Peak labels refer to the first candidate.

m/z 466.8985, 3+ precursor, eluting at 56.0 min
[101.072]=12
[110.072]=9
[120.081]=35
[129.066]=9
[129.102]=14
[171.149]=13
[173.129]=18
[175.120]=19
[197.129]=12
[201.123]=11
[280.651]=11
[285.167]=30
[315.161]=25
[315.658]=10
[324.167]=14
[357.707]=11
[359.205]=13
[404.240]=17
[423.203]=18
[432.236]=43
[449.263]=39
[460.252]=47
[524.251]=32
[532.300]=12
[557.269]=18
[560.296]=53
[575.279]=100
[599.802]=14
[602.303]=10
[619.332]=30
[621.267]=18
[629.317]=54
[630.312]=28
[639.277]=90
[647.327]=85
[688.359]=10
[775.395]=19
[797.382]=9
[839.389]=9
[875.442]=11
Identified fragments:
101.07 → immonium Q
120.08 → immonium F
173.13 → internal SL-CO
175.12 → y1
201.12 → internal SL
280.65 → b4++
285.17 → b2
315.16 → b5-H2O++
324.17 → b5++
359.21 → y3-CH4SO
404.24 → a3
423.20 → y3
432.24 → b3
460.25 → y4-CH4SO
524.25 → y4
532.30 → a4
560.30 → b4
575.28 → y5-CH4SO
619.33 → a5
621.27 → y5-H2O
629.32 → b5-H2O
639.28 → y5
647.33 → b5
688.36 → y6-CH4SO
775.40 → y7-CH4SO
839.39 → y7
875.44 → b7
Rank 1: RQFQSLDTTM(+15.99)R, probability 99%
Mods: oxidation on M10; Monoisotopic mass: 1397.6721 Da; Mass error: +1.1 ppm; Backbone bonds with an ion: 8 of 10; Source protein: Formimidoyltransferase-cyclodeaminase (FTCD, O95954); Taxon: Homo sapiens; Neutral mass: 1397.674 Da; Order not shown by the fragments: R1-Q2, T9-M10

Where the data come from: The biological material was derived from Homo sapiens. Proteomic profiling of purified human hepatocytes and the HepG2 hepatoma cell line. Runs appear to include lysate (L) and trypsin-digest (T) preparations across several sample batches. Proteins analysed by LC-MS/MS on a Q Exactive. Recorded for this sample: method: Q Exactive, LC-MS/MS. Protease used: trypsin. Fragmentation was done with HCD.